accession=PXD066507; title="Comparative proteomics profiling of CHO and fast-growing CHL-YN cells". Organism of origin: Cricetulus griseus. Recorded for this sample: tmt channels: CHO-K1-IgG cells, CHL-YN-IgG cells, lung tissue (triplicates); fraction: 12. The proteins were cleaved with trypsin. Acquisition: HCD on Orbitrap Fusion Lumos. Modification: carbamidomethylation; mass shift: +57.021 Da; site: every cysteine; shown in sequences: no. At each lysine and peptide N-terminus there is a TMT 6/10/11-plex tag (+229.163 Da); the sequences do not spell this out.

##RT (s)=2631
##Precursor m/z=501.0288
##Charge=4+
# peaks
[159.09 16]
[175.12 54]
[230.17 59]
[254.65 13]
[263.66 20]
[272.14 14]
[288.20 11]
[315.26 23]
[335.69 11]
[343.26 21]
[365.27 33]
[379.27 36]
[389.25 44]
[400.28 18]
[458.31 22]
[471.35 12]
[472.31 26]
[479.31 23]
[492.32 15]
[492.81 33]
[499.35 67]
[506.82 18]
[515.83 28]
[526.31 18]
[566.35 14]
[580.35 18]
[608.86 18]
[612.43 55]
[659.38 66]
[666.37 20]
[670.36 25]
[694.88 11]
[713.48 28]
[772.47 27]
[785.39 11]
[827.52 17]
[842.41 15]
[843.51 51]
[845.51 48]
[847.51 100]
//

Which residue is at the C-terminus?
R = arginine.

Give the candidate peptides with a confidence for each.
KGIWSEGN(deam)GSHTIR
Confidence in the match: 99%

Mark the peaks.
175.12 [y1], 288.20 [y2], 389.25 [y3], 526.31 [y4], 263.66 [y4++], 670.36 [y6], 335.69 [y6++], 785.39 [y7], 842.41 [y8], 379.27 [b3++], 472.31 [b4++], 515.83 [b5++], 580.35 [b6++], 608.86 [b7++], 666.37 [b8++], 694.88 [b9++], 254.65 [y4-H2O++], 506.82 [b5-H2O++], 159.09 [imm(W)], 230.17 [tag ion]

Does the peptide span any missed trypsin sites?
1 (after K1).

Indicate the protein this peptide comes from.
Staphylococcal nuclease domain-containing protein (Snd1, A0A9J7JA06), residues 161 to 174; it is shared, with other genes numbering 1.